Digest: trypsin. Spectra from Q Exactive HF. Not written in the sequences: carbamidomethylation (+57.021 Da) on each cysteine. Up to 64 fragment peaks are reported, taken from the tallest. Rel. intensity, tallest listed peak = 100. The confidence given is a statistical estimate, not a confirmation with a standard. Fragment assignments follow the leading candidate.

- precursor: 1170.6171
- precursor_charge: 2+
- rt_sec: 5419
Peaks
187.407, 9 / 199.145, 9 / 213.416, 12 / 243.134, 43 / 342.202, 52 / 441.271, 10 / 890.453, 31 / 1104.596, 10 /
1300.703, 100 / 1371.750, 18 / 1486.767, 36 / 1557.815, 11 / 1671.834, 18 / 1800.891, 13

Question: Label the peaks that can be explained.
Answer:
y7 890.45
y11 1300.70
y12 +A 1371.75
y13 +D 1486.77
y14 +A 1557.82
y15 +N 1671.83
y16 +E 1800.89
b2 +LE 243.13
b3 +V 342.20
b4 +V 441.27
internal-VV 199.15

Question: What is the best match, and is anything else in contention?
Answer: LEVVVENADAPVTISCQLLNR
Assignment confidence: secure

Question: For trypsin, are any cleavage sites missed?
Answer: The peptide contains none.

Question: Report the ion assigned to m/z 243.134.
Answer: The peak at m/z 243.134 is the ion b2, which here means the first 2 residues (LE), charge 1+.

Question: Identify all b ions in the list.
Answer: b2, b3 and b4.

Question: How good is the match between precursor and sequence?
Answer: Theoretical m/z 1170.6150; mass error +1.8 ppm.